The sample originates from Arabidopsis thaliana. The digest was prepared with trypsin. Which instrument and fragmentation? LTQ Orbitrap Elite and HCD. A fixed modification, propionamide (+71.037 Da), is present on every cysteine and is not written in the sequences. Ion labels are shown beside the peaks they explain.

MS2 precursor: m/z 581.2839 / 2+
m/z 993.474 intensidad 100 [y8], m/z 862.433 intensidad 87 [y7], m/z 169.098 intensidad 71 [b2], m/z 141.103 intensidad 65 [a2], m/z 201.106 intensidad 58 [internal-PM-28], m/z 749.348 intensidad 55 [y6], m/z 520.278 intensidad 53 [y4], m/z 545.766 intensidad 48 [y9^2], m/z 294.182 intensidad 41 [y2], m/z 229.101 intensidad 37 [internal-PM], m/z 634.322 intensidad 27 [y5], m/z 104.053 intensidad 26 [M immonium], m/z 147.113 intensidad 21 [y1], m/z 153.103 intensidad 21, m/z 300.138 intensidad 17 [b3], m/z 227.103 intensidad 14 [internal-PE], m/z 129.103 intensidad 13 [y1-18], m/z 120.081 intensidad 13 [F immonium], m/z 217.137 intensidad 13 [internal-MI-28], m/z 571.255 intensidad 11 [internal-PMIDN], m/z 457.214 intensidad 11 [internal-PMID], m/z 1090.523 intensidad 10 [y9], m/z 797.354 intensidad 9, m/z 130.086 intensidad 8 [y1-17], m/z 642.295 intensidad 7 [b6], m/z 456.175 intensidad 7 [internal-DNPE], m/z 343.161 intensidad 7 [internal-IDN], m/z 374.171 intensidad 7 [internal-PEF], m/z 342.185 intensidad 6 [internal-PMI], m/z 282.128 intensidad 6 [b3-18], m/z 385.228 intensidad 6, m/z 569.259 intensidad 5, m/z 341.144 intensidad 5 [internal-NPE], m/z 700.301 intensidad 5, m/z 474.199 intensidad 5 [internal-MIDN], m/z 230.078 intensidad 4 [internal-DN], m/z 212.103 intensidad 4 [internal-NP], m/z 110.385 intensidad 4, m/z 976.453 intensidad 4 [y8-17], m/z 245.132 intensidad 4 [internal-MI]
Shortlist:
1. APMIDNPEFK, 0.99
Calculated mass: 1160.5536 Da | Mass error: -0.3 ppm | Share of listed intensity explained: 95% | Backbone bonds with an ion: 8 of 9 | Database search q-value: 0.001 | Order not fixed by the main ion series: P7-E8